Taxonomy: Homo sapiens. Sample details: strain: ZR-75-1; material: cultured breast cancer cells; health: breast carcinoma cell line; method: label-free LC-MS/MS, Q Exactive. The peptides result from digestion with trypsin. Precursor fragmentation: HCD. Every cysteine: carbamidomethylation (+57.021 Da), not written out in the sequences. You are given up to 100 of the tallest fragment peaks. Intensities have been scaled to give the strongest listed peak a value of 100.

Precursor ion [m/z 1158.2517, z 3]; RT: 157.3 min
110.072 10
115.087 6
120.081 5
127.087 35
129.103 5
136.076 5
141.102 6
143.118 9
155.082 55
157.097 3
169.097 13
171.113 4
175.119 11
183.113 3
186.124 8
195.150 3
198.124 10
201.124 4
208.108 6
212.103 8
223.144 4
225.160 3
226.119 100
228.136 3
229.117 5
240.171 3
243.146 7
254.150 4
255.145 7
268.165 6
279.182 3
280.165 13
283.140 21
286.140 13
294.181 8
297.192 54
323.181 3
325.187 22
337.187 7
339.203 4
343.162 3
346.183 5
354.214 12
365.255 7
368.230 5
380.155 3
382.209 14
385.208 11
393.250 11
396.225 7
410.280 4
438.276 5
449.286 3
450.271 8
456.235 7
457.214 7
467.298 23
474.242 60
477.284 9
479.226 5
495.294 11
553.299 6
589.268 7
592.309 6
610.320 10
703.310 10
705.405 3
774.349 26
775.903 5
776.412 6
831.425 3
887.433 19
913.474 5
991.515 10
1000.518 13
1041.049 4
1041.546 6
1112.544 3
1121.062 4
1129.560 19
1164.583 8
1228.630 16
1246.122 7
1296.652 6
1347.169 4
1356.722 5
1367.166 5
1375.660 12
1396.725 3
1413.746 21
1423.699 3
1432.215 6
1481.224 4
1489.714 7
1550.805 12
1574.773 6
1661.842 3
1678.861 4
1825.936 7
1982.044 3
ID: GPAVGIDLGTTYSCVGVFQHGKVEIIANDQGNR (confidence 99%)
Modified residues: only the fixed ones | Formula: C150H238N44O49S | Error: +3.7 ppm | Share of listed intensity explained: 83% | Bonds covered: 28 of 32 | Protein: Heat shock cognate 71 kDa protein (HSPA8, P11142) | Protein's organism: Homo sapiens | Residues whose order the peaks leave open: G1-P2, G16-V17, G31-N32
Interpreted peaks: 175.12 = y1+, 346.18 = y3+, 474.24 = y4+, 589.27 = y5+, 703.31 = y6+, 774.35 = y7+, 887.43 = y8+, 1000.52 = y9+, 1129.56 = y10+, 1228.63 = y11+, 1356.72 = y12+, 1413.75 = y13+, 1550.81 = y14+, 775.90 = y14++, 1678.86 = y15+, 1825.94 = y16+, 913.47 = y16++, 991.52 = y18++, 1041.05 = y19++, 1121.06 = y20++, 1164.58 = y21++, 1246.12 = y22++, 1347.17 = y24++, 1375.66 = y25++, 1432.22 = y26++, 1489.71 = y27++, 1574.77 = y29++, 155.08 = b2+, 226.12 = b3+, 325.19 = b4+, 382.21 = b5+, 495.29 = b6+, 610.32 = b7+, 456.24 = y4-H2O+, 457.21 = y4-NH3+, 1112.54 = y10-NH3+, 1396.73 = y13-NH3+, 1661.84 = y15-NH3+, 831.43 = y15-NH3++, 1367.17 = y25-NH3++, 1423.70 = y26-NH3++, 1481.22 = y27-NH3++, 208.11 = b3-H2O+, 477.28 = b6-H2O+, 592.31 = b7-H2O+, 127.09 = a2+, 198.12 = a3+, 297.19 = a4+, 354.21 = a5+, 467.30 = a6+, 129.10 = internal-VG-CO, 141.10 = internal-PA-CO, 143.12 = internal-AV-CO, 157.10 = internal-VG, 169.10 = internal-PA, 171.11 = internal-AV, 186.12 = internal-GK, 201.12 = internal-ID-CO, 228.14 = internal-AVG, 229.12 = internal-ID, 268.17 = internal-PAV, 286.14 = internal-GID, 323.18 = internal-HGK, 385.21 = internal-VGID, 553.30 = internal-PAVGID, 110.07 = immonium H, 120.08 = immonium F, 136.08 = immonium Y, 776.41 = y14++ isotope, 1041.55 = y19++ isotope